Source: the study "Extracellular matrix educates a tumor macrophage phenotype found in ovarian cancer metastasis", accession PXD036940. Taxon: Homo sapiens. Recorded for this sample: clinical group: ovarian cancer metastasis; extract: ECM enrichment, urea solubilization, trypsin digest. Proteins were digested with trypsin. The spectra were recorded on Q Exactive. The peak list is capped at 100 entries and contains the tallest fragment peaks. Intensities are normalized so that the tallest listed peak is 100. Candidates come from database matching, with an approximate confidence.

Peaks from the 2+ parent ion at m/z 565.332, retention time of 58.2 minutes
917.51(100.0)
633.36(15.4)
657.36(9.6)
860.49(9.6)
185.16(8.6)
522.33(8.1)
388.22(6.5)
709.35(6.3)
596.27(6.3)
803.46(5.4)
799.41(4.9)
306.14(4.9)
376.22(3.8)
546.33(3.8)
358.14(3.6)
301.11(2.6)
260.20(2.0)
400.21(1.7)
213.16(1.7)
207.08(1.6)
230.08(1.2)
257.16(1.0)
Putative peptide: VIGGGISGLSAAK
Confidence in the match: very strong, 99%
Competing matches: none
Mods: none
Molecular formula: C49H88N14O16
Intensity explained: 71%
Backbone bonds with an ion: 6 of 12
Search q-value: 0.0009
Protein match: Amine oxidase [flavin-containing] A (MAOA, P21397)
Residues: 18-30
Neutral mass: 1128.649 Da
Residues whose order the peaks leave open: V1-I2, G5-I6, G8-L9, S10-K13
Peak labels: 376.22 -> y4; 546.33 -> y6; 633.36 -> y7; 803.46 -> y9; 860.49 -> y10; 917.51 -> y11; 213.16 -> b2; 185.16 -> a2